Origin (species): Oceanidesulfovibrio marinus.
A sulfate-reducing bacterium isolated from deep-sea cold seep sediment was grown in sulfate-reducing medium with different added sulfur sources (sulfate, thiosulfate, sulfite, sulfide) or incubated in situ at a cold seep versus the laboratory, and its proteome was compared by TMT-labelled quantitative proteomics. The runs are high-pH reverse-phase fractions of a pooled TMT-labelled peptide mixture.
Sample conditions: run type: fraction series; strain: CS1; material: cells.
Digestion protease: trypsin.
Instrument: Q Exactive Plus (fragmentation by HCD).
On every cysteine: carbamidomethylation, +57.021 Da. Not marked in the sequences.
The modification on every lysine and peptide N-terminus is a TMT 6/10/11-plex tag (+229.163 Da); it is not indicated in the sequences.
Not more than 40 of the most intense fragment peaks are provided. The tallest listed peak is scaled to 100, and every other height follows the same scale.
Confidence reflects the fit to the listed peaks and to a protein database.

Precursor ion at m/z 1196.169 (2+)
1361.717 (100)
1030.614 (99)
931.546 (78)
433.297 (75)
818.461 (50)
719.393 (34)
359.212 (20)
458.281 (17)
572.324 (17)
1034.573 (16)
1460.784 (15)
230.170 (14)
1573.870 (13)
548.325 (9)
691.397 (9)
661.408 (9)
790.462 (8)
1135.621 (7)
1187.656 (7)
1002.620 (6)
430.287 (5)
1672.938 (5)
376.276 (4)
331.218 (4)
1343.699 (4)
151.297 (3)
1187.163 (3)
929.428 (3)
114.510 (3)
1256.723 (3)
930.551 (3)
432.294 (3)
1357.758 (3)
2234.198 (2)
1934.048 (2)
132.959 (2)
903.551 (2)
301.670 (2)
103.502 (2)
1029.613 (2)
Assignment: EVNFVLVPETPFELDGK [firm]
Modifications: only the fixed ones
Molecular formula: C106[13C]8H177N21[15N]2O32
Cleavages seen: 13 of 16
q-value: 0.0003
Species: Oceanidesulfovibrio marinus
Measured neutral mass: 2390.323 Da
Order taken from the database: P8-E9, P11-E13
Annotation:
- 230.170: cleaved tag
- 331.218: a1
- 359.212: b1
- 376.276: y1
- 430.287: a2
- 433.297: y2
- 458.281: b2
- 548.325: y3
- 572.324: b3
- 661.408: y4
- 691.397: a4
- 719.393: b4
- 790.462: a5
- 818.461: b5
- 903.551: a6
- 931.546: b6
- 1002.620: a7
- 1030.614: b7
- 1034.573: y7
- 1135.621: y8
- 1187.163: p-H2O++
- 1187.656: p-NH3++
- 1343.699: y10-H2O
- 1357.758: b10
- 1361.717: y10
- 1460.784: y11
- 1573.870: y12
- 1672.938: y13
- 1934.048: y15